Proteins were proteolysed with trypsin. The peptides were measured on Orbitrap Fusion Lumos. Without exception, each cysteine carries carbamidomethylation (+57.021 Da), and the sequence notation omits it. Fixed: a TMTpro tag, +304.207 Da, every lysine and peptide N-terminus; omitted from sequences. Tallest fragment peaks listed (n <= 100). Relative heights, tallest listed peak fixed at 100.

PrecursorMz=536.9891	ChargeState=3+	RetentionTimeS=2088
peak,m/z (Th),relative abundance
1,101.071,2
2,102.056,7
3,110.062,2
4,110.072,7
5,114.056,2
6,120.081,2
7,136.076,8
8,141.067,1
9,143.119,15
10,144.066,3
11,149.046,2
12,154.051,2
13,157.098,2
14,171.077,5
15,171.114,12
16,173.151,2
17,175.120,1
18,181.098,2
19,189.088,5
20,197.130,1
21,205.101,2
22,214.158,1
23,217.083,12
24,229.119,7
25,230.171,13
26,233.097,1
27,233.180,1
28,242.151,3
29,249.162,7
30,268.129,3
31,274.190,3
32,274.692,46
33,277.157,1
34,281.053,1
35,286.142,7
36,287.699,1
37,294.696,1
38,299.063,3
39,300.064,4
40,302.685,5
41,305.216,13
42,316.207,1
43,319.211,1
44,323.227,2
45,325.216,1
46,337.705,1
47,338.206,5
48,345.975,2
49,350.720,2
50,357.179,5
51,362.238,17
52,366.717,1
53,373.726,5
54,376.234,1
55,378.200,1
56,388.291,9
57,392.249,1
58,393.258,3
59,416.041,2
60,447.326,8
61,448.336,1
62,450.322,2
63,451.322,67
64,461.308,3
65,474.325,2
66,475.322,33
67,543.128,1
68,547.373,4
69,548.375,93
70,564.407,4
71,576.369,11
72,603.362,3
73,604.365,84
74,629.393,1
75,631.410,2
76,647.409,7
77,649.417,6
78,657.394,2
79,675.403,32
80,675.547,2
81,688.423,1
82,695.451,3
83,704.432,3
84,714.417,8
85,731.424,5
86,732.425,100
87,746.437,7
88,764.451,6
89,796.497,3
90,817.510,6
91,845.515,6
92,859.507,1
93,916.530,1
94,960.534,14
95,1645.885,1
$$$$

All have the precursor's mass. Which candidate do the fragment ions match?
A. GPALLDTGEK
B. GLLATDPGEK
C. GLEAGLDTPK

C, peptide GLEAGLDTPK.

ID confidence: 0.99
Fragment assignments: 102.06: imm E, 143.12: internal GL-CO, 171.11: internal GL, 189.09: internal DT-CO, 217.08: internal DT, 229.12: internal LD, 242.15: internal AGL, 274.69: y2^2+, 286.14: internal GLD, 305.22: whole tag, 316.21: y3-H2O^2+, 325.22: y3^2+, 357.18: internal AGLD, 362.24: b1, 373.73: y4-H2O^2+, 447.33: a2, 451.32: y1, 475.32: b2, 548.38: y2, 576.37: a3, 604.37: b3, 631.41: y3-H2O, 647.41: a4, 649.42: y3, 657.39: b4-H2O, 675.40: b4, 704.43: a5, 714.42: b5-H2O, 732.43: b5, 746.44: y4-H2O, 764.45: y4, 817.51: a6, 845.52: b6, 960.53: b7